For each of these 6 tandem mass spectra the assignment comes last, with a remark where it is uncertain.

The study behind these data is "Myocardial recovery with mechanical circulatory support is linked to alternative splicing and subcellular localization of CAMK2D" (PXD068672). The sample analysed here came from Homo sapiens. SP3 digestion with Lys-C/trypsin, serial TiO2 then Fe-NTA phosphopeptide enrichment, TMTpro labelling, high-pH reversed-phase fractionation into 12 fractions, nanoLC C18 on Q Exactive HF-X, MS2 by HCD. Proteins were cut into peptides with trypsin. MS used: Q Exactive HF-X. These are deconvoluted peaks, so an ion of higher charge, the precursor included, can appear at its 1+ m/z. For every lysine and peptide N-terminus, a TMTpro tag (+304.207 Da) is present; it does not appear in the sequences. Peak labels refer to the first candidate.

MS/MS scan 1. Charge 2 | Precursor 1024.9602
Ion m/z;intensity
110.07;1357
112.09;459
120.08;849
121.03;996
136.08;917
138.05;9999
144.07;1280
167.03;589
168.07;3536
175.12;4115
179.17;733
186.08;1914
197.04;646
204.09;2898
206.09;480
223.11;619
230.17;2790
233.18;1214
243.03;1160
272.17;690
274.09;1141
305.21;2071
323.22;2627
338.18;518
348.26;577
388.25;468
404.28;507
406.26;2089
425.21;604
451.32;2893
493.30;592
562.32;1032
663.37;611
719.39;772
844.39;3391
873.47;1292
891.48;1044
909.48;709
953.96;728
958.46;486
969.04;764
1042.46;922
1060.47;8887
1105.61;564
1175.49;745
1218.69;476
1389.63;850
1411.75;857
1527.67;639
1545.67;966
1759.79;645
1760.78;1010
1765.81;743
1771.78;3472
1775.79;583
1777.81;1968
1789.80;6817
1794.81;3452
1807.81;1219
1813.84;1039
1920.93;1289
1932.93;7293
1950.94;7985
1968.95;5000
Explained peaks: 175.12 = y1 | 338.18 = y2 | 425.21 = y3 | 844.39 = y7 | 1060.47 = y9 | 1175.49 = y10 | 1389.63 = y12 | 406.26 = b1 | 493.30 = b2 | 1042.46 = y9-H2O | 1545.67 = y14-H3PO4 | 562.32 = b3-H3PO4 | 663.37 = b4-H3PO4 | 891.48 = b6-H3PO4 | 112.09 = imm R-NH3 | 120.08 = imm F | 136.08 = imm Y | 305.21 = cleaved tag
ID: TSS[Phospho]TLDSEGTFNSYR [95%]
Theoretical neutral mass: 2047.9060 Da | Precursor error: -0.1 ppm | Matched intensity: 26% | Bond coverage: 9 of 14 | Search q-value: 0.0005 | Species: Homo sapiens | Precursor neutral mass: 2047.906 Da

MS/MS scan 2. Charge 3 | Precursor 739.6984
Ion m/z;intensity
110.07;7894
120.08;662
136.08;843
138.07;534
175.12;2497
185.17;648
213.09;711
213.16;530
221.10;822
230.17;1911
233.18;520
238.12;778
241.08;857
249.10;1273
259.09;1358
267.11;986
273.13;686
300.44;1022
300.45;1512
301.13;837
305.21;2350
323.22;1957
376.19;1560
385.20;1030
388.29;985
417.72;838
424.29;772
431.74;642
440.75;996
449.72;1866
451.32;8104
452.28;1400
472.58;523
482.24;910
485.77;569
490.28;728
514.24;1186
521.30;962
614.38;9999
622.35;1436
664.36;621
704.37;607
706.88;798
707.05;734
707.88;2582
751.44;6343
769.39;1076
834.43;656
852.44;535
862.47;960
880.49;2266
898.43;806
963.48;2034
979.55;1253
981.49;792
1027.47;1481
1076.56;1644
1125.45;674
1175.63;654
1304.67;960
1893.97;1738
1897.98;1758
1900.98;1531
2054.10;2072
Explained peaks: 451.32 = y1 | 614.38 = y2 | 751.44 = y3 | 880.49 = y4 | 440.75 = y4++ | 979.55 = y5 | 490.28 = y5++ | 452.28 = b1 | 1125.45 = b6 | 862.47 = y4-H2O | 431.74 = y4-H2O++ | 521.30 = b2-H3PO4 | 622.35 = b3-H3PO4 | 769.39 = b4-H3PO4 | 898.43 = b5-H3PO4 | 1027.47 = b6-H3PO4 | 424.29 = a1 | 185.17 = LV-CO internal | 213.16 = LV internal | 241.08 = EE-H2O internal | 249.10 = EH-H2O internal | 259.09 = EE internal | 267.11 = EH internal | 273.13 = HY-CO internal | 301.13 = HY internal | 110.07 = imm H | 120.08 = imm F | 136.08 = imm Y | 305.21 = cleaved tag
ID: FS[Phospho]TM[Oxidation]EELVEHYK [70%]; alternatively FST[Phospho]M[Oxidation]EELVEHYK [30%]
Species: Homo sapiens | Precursor neutral mass: 2216.073 Da

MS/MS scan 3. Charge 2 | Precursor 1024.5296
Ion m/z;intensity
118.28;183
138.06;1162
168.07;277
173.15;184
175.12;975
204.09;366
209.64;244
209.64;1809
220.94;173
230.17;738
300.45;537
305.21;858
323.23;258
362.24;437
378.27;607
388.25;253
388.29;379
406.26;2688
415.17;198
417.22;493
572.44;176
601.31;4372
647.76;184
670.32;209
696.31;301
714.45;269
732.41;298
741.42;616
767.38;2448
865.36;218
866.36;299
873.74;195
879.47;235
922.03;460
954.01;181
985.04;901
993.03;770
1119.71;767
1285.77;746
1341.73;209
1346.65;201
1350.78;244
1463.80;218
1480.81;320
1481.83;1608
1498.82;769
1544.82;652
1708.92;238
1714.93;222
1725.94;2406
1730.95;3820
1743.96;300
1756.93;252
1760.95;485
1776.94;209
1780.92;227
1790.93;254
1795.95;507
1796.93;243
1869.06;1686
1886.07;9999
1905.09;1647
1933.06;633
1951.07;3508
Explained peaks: 175.12 = y1 | 417.22 = y3 | 601.31 = y5 | 865.36 = y7 | 406.26 = b1 | 1544.82 = b8 | 670.32 = y6-H3PO4 | 767.38 = y7-H3PO4 | 1119.71 = b5-CH4SO | 1480.81 = b8-CH4SO | 378.27 = a1 | 305.21 = cleaved tag
ID: TPTM[Oxidation]KPS[Phospho]PSQNR [80%]; alternatively TPTM[Oxidation]KPSPS[Phospho]QNR [20%]
Species: Homo sapiens | Precursor neutral mass: 2047.045 Da

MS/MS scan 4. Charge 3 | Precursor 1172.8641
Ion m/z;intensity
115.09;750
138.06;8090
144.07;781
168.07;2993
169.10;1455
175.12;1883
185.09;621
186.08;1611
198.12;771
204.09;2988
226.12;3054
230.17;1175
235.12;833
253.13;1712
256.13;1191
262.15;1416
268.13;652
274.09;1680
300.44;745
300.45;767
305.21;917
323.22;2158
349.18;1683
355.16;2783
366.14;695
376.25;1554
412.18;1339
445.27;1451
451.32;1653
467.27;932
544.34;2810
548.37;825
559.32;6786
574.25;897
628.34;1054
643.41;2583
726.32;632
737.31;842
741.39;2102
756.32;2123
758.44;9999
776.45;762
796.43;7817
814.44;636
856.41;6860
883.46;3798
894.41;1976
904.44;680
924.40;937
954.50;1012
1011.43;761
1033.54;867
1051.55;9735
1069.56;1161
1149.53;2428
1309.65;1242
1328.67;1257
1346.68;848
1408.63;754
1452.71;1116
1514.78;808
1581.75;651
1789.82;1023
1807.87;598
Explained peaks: 175.12 = y1 | 262.15 = y2 | 349.18 = y3 | 559.32 = y5 | 726.32 = y6 | 894.41 = y8 | 1149.53 = y11 | 376.25 = b1 | 741.39 = b4 | 856.41 = b5 | 628.34 = y6-H3PO4 | 796.43 = y8-H3PO4 | 883.46 = y9-H3PO4 | 954.50 = y10-H3PO4 | 1051.55 = y11-H3PO4 | 1452.71 = y15-H3PO4 | 1581.75 = y16-H3PO4 | 445.27 = b2-H3PO4 | 544.34 = b3-H3PO4 | 643.41 = b4-H3PO4 | 758.44 = b5-H3PO4 | 1346.68 = b11-H3PO4 | 1514.78 = b13-H3PO4 | 169.10 = PA internal | 185.09 = PS internal | 198.12 = PQ-CO internal | 226.12 = PQ internal | 256.13 = SPA internal | 355.16 = PQE internal | 366.14 = S[Phospho]VV internal | 412.18 = PQEG internal | 305.21 = cleaved tag
ID: AS[Phospho]VVDPSTESSPAPQEGSEQPASPAS[Phospho]PLSSR [99%]
Theoretical neutral mass: 3515.5667 Da | Precursor error: +1.1 ppm | Matched intensity: 65% | Bond coverage: 10 of 30 | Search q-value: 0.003 | Species: Homo sapiens | Precursor neutral mass: 3515.570 Da

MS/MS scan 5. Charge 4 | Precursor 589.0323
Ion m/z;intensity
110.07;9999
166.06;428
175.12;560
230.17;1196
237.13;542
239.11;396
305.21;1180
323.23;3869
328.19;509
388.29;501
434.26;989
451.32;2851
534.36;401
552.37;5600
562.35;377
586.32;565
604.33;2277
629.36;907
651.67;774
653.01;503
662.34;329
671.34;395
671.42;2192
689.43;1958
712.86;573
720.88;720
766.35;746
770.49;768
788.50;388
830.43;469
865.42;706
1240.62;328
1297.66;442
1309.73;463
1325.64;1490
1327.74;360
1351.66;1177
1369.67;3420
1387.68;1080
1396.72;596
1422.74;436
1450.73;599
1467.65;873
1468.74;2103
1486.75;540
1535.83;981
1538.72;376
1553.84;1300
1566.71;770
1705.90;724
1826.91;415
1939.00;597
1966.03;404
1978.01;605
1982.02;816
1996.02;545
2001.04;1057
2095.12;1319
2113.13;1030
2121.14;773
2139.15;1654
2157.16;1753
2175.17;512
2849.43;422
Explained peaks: 451.32 = y1 | 552.37 = y2 | 689.43 = y3 | 788.50 = y4 | 1297.66 = y8 | 434.26 = b1 | 534.36 = y2-H2O | 671.42 = y3-H2O | 770.49 = y4-H2O | 1327.74 = y9-H3PO4 | 1553.84 = y11-H3PO4 | 604.33 = b3-H3PO4 | 1467.65 = b10-H3PO4 | 1566.71 = b11-H3PO4 | 237.13 = VH internal | 239.11 = HT internal | 110.07 = imm H | 305.21 = cleaved tag
ID: ETS[Phospho]PEQRGS[Phospho]EVHTK [80%]; alternatively ET[Phospho]SPEQRGS[Phospho]EVHTK [15%]
Species: Homo sapiens | Precursor neutral mass: 2352.100 Da

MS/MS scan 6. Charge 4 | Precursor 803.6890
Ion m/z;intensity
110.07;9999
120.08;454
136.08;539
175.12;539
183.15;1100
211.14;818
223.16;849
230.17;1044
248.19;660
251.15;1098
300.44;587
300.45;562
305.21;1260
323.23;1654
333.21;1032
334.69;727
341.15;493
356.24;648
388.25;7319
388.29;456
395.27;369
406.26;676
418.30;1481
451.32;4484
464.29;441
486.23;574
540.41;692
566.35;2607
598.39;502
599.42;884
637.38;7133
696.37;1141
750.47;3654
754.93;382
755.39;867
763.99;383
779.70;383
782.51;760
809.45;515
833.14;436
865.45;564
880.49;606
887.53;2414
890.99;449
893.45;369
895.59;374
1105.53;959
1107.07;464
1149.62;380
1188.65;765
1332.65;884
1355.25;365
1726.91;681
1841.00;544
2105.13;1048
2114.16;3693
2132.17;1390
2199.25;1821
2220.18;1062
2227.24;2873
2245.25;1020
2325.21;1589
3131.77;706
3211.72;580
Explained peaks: 451.32 = y1 | 566.35 = y2 | 637.38 = y3 | 750.47 = y4 | 887.53 = y5 | 2105.13 = y16 | 486.23 = b1 | 696.37 = b3 | 809.45 = b4 | 880.49 = b5 | 2325.21 = b18 | 1355.25 = y22-NH3++ | 598.39 = b3-H3PO4 | 782.51 = b5-H3PO4 | 895.59 = b6-H3PO4 | 2114.16 = b17-H3PO4 | 2227.24 = b18-H3PO4 | 183.15 = PI-CO internal | 211.14 = PI internal | 223.16 = LH-CO internal | 251.15 = LH internal | 341.15 = PEN internal | 395.27 = PILA internal | 110.07 = imm H | 305.21 = cleaved tag
ID: T[Phospho]PILAINPIDRPGEPENLHIADK [99%]
Theoretical neutral mass: 3210.7299 Da | Precursor error: -0.9 ppm | Matched intensity: 59% | Bond coverage: 10 of 22 | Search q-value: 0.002 | Species: Homo sapiens | Precursor neutral mass: 3210.727 Da